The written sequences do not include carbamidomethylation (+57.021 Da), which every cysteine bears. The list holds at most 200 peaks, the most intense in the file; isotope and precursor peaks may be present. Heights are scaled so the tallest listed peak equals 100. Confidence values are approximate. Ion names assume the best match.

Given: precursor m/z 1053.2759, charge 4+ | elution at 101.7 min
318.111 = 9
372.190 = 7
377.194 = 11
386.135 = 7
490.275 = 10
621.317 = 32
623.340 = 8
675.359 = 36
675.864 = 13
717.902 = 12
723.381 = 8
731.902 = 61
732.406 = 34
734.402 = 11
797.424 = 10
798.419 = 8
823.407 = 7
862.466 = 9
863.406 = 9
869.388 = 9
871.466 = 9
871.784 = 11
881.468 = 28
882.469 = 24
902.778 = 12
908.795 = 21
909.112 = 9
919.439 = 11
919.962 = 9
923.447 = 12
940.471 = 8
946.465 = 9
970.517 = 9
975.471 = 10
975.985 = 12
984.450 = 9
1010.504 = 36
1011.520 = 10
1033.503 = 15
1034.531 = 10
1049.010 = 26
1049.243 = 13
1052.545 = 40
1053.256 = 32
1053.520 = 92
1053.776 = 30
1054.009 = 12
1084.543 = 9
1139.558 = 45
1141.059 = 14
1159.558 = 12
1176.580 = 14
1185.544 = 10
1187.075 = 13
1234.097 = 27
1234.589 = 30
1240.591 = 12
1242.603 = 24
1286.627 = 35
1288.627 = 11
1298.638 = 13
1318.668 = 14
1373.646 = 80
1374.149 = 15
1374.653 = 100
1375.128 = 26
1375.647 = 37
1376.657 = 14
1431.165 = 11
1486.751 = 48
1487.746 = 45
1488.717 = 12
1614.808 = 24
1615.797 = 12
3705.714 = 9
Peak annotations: 377.194: y3, 490.275: y4, 621.317: y5, 734.402: y6, 881.468: y7, 1010.504: y8, 1139.558: y9, 1286.627: y10, 1373.646: y11, 1486.751: y12, 1614.808: y13, 372.190: b3, 871.466: b7, 970.517: b8, 675.359: b11++, 731.902: b12++, 797.424: b13++, 919.439: b15++, 975.985: b16++, 1033.503: b17++, 1141.059: b19++, 1176.580: b20++, 1234.097: b21++, 1240.591: b31+++, 723.381: b12-NH3++, 675.864: b11++ 13C, 732.406: b12++ 13C, 882.469: y7 13C, 1234.589: b21++ 13C, 1374.653: y11 13C, 1375.647: y11 13C2, 1376.657: y11 13C3, 1487.746: y12 13C
Candidates, best first:
* KENKNEKVIEHIMEDLDTNADKQLSFEEFIMLMAR with an M+1 precursor (0.80)
* KENKNEKVIEHIMEDLDTNADKQ(+0.98)LSFEEFIMLMAR (0.10)
* none of these (0.10)
Organism: Homo sapiens

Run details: Species of origin: Homo sapiens. Protein digestion was performed with trypsin. Ion dissociation was performed by HCD.